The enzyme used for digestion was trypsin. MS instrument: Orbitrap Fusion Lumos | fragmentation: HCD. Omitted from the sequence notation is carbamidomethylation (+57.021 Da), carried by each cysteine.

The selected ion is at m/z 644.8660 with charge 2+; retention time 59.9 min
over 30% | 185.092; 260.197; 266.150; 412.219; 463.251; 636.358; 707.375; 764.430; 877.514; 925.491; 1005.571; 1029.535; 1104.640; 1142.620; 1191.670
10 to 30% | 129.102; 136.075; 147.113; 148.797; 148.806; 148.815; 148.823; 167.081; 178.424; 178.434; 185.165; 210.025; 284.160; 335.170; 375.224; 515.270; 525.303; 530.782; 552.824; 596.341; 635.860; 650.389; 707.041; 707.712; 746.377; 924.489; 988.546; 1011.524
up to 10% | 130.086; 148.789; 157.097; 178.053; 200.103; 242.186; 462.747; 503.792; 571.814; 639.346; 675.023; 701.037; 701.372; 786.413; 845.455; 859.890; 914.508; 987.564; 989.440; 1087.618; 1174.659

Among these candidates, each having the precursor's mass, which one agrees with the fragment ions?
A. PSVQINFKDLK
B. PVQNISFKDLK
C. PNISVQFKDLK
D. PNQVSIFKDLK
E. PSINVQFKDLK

A, PSVQINFKDLK.

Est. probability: 99%
Fragment ions: 129.102: y1-H2O, 130.086: y1-NH3, 147.113: y1, 157.097: a2, 167.081: b2-H2O, 185.092: b2, 242.186: y2-H2O, 260.197: y2, 266.150: b3-H2O, 284.160: b3, 375.224: y3, 412.219: b4, 515.270: b9++, 525.303: b5, 552.824: y9++, 571.814: b10++, 596.341: y10++, 635.860: p-H2O++, 636.358: p-NH3++, 639.346: b6, 650.389: y5, 764.430: y6, 786.413: b7, 877.514: y7, 914.508: b8, 987.564: y8-H2O, 988.546: y8-NH3, 1005.571: y8, 1011.524: b9-H2O, 1029.535: b9, 1087.618: y9-NH3, 1104.640: y9, 1142.620: b10, 1191.670: y10